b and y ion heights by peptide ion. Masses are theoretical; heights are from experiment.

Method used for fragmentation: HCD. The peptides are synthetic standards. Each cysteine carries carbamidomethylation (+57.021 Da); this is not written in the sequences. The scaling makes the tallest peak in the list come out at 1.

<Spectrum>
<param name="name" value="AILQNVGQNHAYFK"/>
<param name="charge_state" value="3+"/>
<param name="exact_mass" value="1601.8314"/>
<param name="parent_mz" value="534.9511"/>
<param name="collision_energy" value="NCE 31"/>
<mz>147.113 185.128 294.181 298.213 390.195 454.225 457.245 482.735 528.282 532.270 589.291 653.320 665.341 709.862 766.404 779.383 907.442 964.464 1063.532 1177.575</mz>
<ab>0.302 0.760 0.385 0.115 0.021 0.021 0.260 0.448 0.208 0.302 0.844 0.448 0.146 1.000 0.021 0.177 0.083 0.823 0.156 0.365</ab>
<assignment>"y1" "b2" "y2" "b3" "y6(2+)" "y7(2+)" "y3" "y8(2+)" "y4" "y9(2+)" "y10(2+)" "y11(2+)" "y5" "y12(2+)" "y13(2+)" "y6" "y7" "y8" "y9" "y10"</assignment>
</Spectrum>

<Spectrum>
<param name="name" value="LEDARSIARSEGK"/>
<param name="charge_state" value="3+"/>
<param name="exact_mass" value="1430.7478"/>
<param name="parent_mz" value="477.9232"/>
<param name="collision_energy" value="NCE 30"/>
<mz>147.113 204.134 243.134 358.161 537.804 550.296 595.318 614.818 643.328 647.347 659.839</mz>
<ab>0.047 0.163 0.116 0.023 0.465 0.023 0.814 0.279 0.140 0.023 1.000</ab>
<assignment>"y1" "y2" "b2" "b3" "y10(2+)" "b10(2+)" "y11(2+)" "b11(2+)" "b12(2+)" "y6" "y12(2+)"</assignment>
</Spectrum>

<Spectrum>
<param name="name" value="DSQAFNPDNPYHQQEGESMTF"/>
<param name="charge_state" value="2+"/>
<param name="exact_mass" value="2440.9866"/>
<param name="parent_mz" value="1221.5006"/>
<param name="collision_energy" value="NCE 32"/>
<mz>166.086 203.066 267.134 331.125 398.174 402.162 549.230 663.273 989.396 1056.430 1193.489 1453.605</mz>
<ab>0.110 0.090 0.480 0.510 0.080 1.000 0.220 0.130 0.050 0.090 0.110 0.050</ab>
<assignment>"y1" "b2" "y2" "b3" "y3" "b4" "b5" "b6" "b9" "y9" "y10" "y12"</assignment>
</Spectrum>

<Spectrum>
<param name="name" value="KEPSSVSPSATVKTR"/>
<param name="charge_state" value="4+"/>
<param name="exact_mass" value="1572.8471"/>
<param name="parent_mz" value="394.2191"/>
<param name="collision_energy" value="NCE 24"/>
<mz>175.119 258.145 276.167 287.171 302.692 316.182 338.211 355.198 358.185 381.727 404.262 430.253 442.230 473.769 503.330 523.304 529.262 604.378 628.330 675.415 762.447</mz>
<ab>0.040 0.040 0.020 0.290 0.030 0.090 0.060 0.020 0.050 0.150 0.060 1.000 0.030 0.790 0.050 0.020 0.370 0.090 0.180 0.110 0.210</ab>
<assignment>"y1" "b2" "y2" "y8(3+)" "y5(2+)" "y9(3+)" "y6(2+)" "b3" "b7(2+)" "y7(2+)" "y3" "y8(2+)" "b4" "y9(2+)" "y4" "y10(2+)" "b5" "y5" "b6" "y6" "y7"</assignment>
</Spectrum>

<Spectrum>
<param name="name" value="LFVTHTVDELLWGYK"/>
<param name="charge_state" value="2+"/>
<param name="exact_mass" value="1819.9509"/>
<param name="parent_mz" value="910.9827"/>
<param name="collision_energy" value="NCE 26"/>
<mz>147.113 261.160 310.176 360.228 367.198 461.276 553.277 598.335 666.361 680.848 699.382 731.372 779.445 780.906 798.451 854.441 908.488 913.478 1023.515 1042.520 1122.583 1155.604 1223.631 1268.688 1360.690 1454.768 1461.737 1511.789</mz>
<ab>0.230 0.880 0.210 0.290 0.730 0.200 0.660 0.430 0.230 0.760 0.320 1.000 0.150 0.940 0.190 0.400 0.360 0.280 0.500 0.210 0.570 0.320 1.000 0.380 0.550 0.140 0.340 0.040</ab>
<assignment>"y1" "b2" "y2" "b3" "y3" "b4" "y4" "b5" "y5" "y11(2+)" "b6" "y12(2+)" "y6" "y13(2+)" "b7" "y14(2+)" "y7" "b8" "y8" "b9" "y9" "b10" "y10" "b11" "y11" "b12" "y12" "b13"</assignment>
</Spectrum>

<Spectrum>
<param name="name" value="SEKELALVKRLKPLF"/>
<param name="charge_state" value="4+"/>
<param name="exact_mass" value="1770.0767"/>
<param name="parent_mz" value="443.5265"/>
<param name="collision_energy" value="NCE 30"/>
<mz>166.086 217.082 237.613 279.170 329.674 334.227 345.177 371.922 376.223 387.255 395.601 451.303 465.961 474.219 498.312 500.837 504.318 519.008 536.007 557.379 562.022 587.304 592.898 617.402 649.440 658.341 698.438 713.961 771.425 773.503 901.598 1000.667</mz>
<ab>0.700 0.160 0.040 0.120 0.030 0.020 0.080 0.110 0.380 0.030 0.090 0.160 0.030 0.310 0.050 0.750 0.040 0.280 0.250 1.000 0.050 0.280 0.700 0.050 0.120 0.200 0.030 0.160 0.030 0.030 0.050 0.020</ab>
<assignment>"y1" "b2" "b4(2+)" "y2" "b6(2+)" "y8(3+)" "b3" "y9(3+)" "y3" "y6(2+)" "y10(3+)" "y7(2+)" "b12(3+)" "b4" "b13(3+)" "y8(2+)" "y4" "y13(3+)" "b14(3+)" "y9(2+)" "y14(3+)" "b5" "y10(2+)" "y5" "y11(2+)" "b6" "b12(2+)" "y12(2+)" "b7" "y6" "y7" "y8"</assignment>
</Spectrum>

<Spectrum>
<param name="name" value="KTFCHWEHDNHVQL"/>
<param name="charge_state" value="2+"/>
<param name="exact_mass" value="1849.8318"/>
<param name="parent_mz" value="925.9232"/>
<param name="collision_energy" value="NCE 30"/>
<mz>260.160 496.288 537.249 610.331 674.308 678.283 725.358 737.818 746.812 796.347 811.352 860.387 861.876 862.417 989.430 991.459 1126.489 1177.538 1241.516</mz>
<ab>0.080 0.120 0.050 0.130 0.210 0.140 0.070 0.160 0.940 1.000 0.190 0.870 0.170 0.320 0.140 0.110 0.080 0.130 0.180</ab>
<assignment>"y2" "y4" "b4" "y5" "b5" "b10(2+)" "y6" "y11(2+)" "b11(2+)" "b12(2+)" "y12(2+)" "b6" "y13(2+)" "y7" "b7" "y8" "b8" "y9" "b9"</assignment>
</Spectrum>